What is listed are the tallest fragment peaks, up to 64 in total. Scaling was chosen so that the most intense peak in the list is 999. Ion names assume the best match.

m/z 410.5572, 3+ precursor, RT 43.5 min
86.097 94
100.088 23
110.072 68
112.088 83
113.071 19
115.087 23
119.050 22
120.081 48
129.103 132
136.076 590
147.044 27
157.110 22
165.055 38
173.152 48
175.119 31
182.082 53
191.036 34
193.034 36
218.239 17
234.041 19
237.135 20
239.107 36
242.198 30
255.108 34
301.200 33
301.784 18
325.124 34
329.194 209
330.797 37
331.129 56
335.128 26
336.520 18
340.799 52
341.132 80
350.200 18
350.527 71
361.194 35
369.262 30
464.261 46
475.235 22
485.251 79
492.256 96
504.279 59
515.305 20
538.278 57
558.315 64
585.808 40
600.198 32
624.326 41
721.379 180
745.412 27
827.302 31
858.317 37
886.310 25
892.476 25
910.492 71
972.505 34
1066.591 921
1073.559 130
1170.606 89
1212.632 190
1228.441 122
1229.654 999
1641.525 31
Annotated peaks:
| m/z | ion |
|---|---|
| 182.082 | y1 +Y |
| 485.251 | y3 +FR |
| 972.505 | y7 |
| 1073.559 | y8 +T |
| 329.194 | b3 +RTA |
| 492.256 | b4 +Y |
| 745.412 | b6 +PR |
| 892.476 | b7 +F |
| 624.326 | y4-NH3 |
| 721.379 | y5-NH3 |
| 361.194 | y5-NH3(2+) |
| 475.235 | b4-NH3 |
| 301.200 | a3 |
| 464.261 | a4 |
| 1229.654 | prec |
| 112.088 | imm R-NH3 |
| 120.081 | imm F |
| 136.076 | imm Y |
Peptide call: RTAYPRFRY (99%)
Theoretical neutral mass: 1228.6465 Da; Precursor mass error: +2.6 ppm; Share of listed intensity explained: 48%; Bonds covered: 7 of 8; Protein's organism: Homo sapiens

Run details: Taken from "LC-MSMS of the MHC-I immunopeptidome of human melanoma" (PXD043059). Taxon: Homo sapiens. The peptides were not produced by a protease digestion step. The measurements were made on orbitrap.